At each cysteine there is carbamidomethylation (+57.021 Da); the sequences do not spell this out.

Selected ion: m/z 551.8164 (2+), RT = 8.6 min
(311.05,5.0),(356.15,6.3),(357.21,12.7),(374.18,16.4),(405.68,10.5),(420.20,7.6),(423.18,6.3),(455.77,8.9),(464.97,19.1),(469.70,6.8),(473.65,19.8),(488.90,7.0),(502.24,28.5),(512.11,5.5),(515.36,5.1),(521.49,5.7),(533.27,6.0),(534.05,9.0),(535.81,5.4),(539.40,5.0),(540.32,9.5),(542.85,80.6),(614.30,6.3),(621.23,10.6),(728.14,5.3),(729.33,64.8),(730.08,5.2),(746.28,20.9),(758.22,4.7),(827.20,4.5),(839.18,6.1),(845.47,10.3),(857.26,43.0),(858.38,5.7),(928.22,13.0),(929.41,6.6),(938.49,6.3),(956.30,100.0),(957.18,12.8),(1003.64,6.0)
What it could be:
* VGTVTRDQVK, confident
Mods: none
Matched intensity: 72%
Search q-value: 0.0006
Protein match: Large ribosomal subunit protein uL11 (rplK, A0A2T5IJA7)
Location: 97-106
Species: Trichococcus patagoniensis
Order not fixed by the main ion series: T5-R6
Peak assignments:
374.18: y_3 +QVK
746.28: y_6 +TRD
845.47: y_7 +V
423.18: y_7²⁺
473.65: y_8²⁺ +T
1003.64: y_9 +G
502.24: y_9²⁺
357.21: b_4
614.30: b_6 +TR
729.33: b_7 +D
857.26: b_8 +Q
956.30: b_9 +V
356.15: y_3-H2O
938.49: b_9-H2O
542.85: parent-H2O²⁺
858.38: b_8 isotope
957.18: b_9 isotope

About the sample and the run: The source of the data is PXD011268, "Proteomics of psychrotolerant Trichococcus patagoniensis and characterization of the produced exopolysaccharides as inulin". Sample species: Trichococcus patagoniensis. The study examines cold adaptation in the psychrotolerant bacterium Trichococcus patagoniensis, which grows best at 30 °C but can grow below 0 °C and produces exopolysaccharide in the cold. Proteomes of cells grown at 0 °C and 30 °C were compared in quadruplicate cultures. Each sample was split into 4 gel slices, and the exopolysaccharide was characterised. Proteins were cut into peptides with trypsin. Spectra were acquired by CID fragmentation; the instrument was LTQ Orbitrap. Fragment m/z values are accurate only to about 0.5.